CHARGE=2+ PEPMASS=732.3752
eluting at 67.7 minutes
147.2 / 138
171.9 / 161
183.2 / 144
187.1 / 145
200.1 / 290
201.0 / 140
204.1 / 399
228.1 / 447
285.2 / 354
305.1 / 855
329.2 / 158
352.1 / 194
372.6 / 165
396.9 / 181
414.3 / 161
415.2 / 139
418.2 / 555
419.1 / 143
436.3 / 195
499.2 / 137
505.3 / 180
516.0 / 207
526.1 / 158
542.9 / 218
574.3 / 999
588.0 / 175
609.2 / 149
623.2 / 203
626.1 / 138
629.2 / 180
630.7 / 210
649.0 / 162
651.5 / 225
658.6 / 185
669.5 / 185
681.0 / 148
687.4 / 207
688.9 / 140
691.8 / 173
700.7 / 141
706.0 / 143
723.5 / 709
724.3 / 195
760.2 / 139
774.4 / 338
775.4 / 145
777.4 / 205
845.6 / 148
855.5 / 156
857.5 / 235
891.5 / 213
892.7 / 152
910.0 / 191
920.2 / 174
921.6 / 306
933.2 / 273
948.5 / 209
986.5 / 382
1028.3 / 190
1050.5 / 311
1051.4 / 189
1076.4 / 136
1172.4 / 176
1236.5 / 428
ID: LNGEEM(ox)SIGVITGK, 99%
Mods: oxidation on M6; Error: +1.4 ppm; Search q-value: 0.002; Order not shown by the fragments: L1-N2, G9-V10
Ions assigned: y1 = 147.2; y2-17 = 187.1; a2 = 200.1; y2 = 204.1; b2 = 228.1; b3 = 285.2; y3 = 305.1; b4 = 414.3; y4 = 418.2; y4 isotope = 419.1; y6 = 574.3; y7 = 687.4; parent-18^2 = 723.5; b7-17 = 760.2; y8 = 774.4; y8 isotope = 775.4; b7 = 777.4; y9 = 921.6; y10 = 1050.5; y10 isotope = 1051.4; y12 = 1236.5

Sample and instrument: The sample is from Filifactor alocis. Sample details: material: cells; medium: fastidious anaerobe agar; time: 3 days; extract: tryptic digest (PreOmics iST). Peptides were generated by digestion with trypsin. Instrument used: Orbitrap Fusion. Fragmentation used: HCD. Fragment tolerance: 0.5 m/z.